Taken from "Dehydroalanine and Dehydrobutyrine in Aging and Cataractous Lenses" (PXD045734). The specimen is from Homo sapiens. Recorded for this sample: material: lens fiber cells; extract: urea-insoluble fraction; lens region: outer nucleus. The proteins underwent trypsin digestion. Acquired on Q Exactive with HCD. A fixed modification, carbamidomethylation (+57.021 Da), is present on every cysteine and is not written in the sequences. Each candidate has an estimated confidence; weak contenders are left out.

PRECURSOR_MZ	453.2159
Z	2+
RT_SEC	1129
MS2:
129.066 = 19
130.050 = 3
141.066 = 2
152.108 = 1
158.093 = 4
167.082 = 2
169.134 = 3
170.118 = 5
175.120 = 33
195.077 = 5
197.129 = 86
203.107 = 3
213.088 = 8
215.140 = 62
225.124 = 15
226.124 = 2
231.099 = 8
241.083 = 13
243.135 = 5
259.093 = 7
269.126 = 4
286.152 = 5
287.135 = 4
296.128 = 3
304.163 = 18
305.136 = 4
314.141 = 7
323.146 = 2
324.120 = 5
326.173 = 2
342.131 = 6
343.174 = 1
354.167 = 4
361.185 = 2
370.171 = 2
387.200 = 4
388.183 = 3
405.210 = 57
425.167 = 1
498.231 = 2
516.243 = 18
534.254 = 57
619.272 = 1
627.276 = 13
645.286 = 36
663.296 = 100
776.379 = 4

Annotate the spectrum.
158.093 y1-NH3 | 175.120 y1 | 213.088 internal-ET-H2O | 215.140 a2 | 225.124 b2-H2O | 231.099 internal-ET | 241.083 internal-EE-H2O | 243.135 b2 | 259.093 internal-EE | 286.152 y2-H2O | 287.135 y2-NH3 | 304.163 y2 | 323.146 y5-H2O²⁺ | 354.167 b3-H2O | 387.200 y3-H2O | 388.183 y3-NH3 | 405.210 y3 | 516.243 y4-H2O | 534.254 y4 | 645.286 y5-H2O | 663.296 y5 | 776.379 y6

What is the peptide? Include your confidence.
1) EIEETER, secure, 99%

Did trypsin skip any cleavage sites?
None were missed.

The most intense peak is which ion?
The ion y5 gives the peak at m/z 663.296; it corresponds to the last 5 residues (EETER), charge 1+.